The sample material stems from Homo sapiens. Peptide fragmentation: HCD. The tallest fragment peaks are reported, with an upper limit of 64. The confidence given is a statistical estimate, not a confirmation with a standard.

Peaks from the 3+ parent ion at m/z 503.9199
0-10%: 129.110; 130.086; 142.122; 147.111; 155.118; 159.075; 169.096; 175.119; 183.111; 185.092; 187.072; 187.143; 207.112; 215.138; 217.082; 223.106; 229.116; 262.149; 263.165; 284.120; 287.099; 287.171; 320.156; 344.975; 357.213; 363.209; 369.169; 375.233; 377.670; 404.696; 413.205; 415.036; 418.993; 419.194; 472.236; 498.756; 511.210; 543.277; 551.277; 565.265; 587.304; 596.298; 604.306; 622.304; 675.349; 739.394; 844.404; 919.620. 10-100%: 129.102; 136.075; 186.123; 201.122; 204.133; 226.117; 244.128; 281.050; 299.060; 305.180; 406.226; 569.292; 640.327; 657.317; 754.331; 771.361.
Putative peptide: DKIDANNVAYTTGK (confidence 0.99)
Explained intensity: 74%; Backbone bonds with an ion: 12 of 13; Protein's organism: Homo sapiens; Measured neutral mass: 1508.738 Da
Peak identities:
147.11	y1
204.13	y2
305.18	y3
406.23	y4
569.29	y5
640.33	y6
739.39	y7
244.13	b2
357.21	b3
472.24	b4
543.28	b5
657.32	b6
771.36	b7
129.10	y1-H2O
130.09	y1-NH3
186.12	y2-H2O
287.17	y3-H2O
551.28	y5-H2O
226.12	b2-H2O
320.16	b6-H2O^2+
754.33	b7-NH3
377.67	b7-NH3^2+
159.08	int. TG
187.07	int. DA
201.12	int. ID-CO
229.12	int. ID
136.08	imm Y